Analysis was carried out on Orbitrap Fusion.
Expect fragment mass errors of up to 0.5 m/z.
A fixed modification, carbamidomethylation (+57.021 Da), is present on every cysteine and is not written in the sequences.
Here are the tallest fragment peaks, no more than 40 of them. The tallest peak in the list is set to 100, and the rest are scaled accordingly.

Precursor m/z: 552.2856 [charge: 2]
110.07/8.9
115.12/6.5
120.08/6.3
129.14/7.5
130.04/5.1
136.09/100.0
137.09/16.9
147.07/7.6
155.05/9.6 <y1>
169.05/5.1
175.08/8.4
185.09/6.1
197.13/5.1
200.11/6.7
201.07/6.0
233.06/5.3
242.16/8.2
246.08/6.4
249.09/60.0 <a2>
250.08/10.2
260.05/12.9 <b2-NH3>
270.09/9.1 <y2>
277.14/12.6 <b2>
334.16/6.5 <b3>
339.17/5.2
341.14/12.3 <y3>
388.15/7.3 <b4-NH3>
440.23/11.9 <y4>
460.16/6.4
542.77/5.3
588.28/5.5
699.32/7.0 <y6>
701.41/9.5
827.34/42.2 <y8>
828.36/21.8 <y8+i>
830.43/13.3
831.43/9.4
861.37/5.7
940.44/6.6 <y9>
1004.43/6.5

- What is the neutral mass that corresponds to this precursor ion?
  Taking the proton mass 1.00728 off the m/z and then multiplying by 2 gives 1102.557 Da.

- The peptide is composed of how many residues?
  Its length is 10 residues.

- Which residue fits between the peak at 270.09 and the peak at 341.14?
  Taking the difference yields 71.05, in agreement with alanine (A), residue mass 71.04.

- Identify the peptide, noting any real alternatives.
  1. YLGAMQVADK[+8.0142]: near certain

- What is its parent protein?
  Beta-catenin-like protein 1 (CTNNBL1, Q8WYA6), residues 448 to 457.

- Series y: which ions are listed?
  y1, y2, y3, y4, y6, y8 and y9.